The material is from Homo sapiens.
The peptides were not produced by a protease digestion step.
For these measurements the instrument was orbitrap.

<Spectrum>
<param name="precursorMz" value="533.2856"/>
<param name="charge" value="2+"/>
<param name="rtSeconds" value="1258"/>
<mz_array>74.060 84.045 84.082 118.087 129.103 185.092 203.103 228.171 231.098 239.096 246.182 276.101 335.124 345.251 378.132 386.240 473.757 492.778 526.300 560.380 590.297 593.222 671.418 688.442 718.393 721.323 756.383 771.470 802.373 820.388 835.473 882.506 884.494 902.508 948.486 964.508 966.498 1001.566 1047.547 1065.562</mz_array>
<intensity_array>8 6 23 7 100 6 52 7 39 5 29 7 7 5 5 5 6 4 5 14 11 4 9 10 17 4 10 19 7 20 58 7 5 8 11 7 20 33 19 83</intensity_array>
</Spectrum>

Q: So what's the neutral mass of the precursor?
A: 1064.557 Da, obtained as 2 × (m/z − 1.00728).

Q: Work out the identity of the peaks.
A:
y1 +V: 118.087
y2 +K: 246.182
y3 +V: 345.251
y5 +SK: 560.380
y6 +Q: 688.442
y7 +M[+15.9949]: 835.473
y8 +E: 964.508
b2 +TE: 231.098
b3 +M[+15.9949]: 378.132
b5 +QS: 593.222
b6 +K: 721.323
b7 +V: 820.388
b8 +K: 948.486
y2-H2O: 228.171
y6-NH3: 671.418
y7-CH4SO: 771.470
y8-H2O^2: 473.757
b7-H2O: 802.373
a1: 74.060
a2: 203.103
precursor: 1065.562
internal M[+15.9949]Q: 276.101
E-H2O immonium: 84.045
K-NH3 immonium: 84.082

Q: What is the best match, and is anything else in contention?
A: TEM[+15.9949]QSKVKV (0.99)